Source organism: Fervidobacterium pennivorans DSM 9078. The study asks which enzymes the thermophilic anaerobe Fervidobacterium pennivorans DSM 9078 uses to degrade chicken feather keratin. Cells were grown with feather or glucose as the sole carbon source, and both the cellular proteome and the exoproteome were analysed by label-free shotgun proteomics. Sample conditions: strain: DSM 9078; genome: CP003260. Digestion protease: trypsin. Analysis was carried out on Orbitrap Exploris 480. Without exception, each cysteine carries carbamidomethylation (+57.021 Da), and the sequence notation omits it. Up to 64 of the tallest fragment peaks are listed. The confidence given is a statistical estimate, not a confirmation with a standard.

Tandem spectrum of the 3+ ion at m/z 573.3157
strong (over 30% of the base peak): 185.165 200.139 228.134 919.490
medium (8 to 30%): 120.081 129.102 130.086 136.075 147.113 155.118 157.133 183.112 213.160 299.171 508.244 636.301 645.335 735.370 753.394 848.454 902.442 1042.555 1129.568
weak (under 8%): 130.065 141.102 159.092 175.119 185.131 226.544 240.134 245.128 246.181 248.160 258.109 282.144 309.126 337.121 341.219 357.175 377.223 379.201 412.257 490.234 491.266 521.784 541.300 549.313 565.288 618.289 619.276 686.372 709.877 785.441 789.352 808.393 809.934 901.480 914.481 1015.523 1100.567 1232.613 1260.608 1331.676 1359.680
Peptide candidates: {"VLSGMDRLEIINMVK": 0.99}
Elemental formula: C74H132N20O22S2
Theoretical neutral mass: 1716.9266 Da
Explained intensity: 20%
Backbone bonds with an ion: 7 of 14
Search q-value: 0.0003
Protein: NADH:ubiquinone oxidoreductase, NADH-binding (51 kD) subunit (Ferpe_0861, H9UBT2)
Residues: 183-197
Measured neutral mass: 1716.925 Da
Residues the ladder does not order: G4-I11
Matched peaks: y1 +K 147.113 | y2 +V 246.181 | y3 +M 377.223 | y4 +N 491.266 | y12++ 709.877 | y13++ +S 753.394 | y14++ +L 809.934 | b2 +VL 213.160 | y1-H2O 129.102 | y1-NH3 130.086 | a2 185.165